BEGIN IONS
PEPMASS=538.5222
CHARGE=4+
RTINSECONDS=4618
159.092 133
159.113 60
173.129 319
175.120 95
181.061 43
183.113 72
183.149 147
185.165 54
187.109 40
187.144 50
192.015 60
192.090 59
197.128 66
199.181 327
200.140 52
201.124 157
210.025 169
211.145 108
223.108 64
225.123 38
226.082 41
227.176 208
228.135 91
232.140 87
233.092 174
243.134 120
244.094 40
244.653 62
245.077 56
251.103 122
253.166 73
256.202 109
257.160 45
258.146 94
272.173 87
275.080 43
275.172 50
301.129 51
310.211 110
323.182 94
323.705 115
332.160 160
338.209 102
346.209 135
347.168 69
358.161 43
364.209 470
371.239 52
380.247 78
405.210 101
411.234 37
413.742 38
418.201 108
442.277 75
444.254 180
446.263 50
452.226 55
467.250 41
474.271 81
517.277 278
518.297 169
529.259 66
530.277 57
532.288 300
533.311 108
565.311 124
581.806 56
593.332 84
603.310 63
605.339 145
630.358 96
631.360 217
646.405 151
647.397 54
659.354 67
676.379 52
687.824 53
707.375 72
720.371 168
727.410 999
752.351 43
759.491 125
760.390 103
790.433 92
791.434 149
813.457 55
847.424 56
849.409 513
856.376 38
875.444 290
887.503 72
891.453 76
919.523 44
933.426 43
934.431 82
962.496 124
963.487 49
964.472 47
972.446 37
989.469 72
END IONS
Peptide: KGHPIIIC[Carbamidomethyl]NENDEVWAQK (high)
Mods: carbamidomethylation on C8 | Elemental formula: C94H147N27O29S | Precursor mass error: +0.8 ppm | Organism: Saccharomyces cerevisiae | Order not shown by the fragments: K1-H3, P4-I6, N9-E10, N11-E13, Q17-K18
Matched peaks: 275.172 [y2], 346.209 [y3], 532.288 [y4], 631.360 [y5], 989.469 [y8], 323.182 [b3], 646.405 [b6], 323.705 [b6++], 759.491 [b7], 380.247 [b7++], 919.523 [b8], 581.806 [b10++], 257.160 [y2-H2O], 258.146 [y2-NH3], 972.446 [y8-NH3], 371.239 [b7-H2O++], 687.824 [b12-NH3++], 752.351 [b13-NH3++], 159.092 [immonium W]

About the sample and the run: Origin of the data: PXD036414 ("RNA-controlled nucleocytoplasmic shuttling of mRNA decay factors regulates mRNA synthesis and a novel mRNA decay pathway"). The sample is from Saccharomyces cerevisiae. Recorded for this sample: treatment: anti-FLAG pull-down (bait Xrn1-FLAG); extract: SDS-PAGE in-gel tryptic digest. Protease for the digest: trypsin. Instrument = Q Exactive; fragmentation = HCD.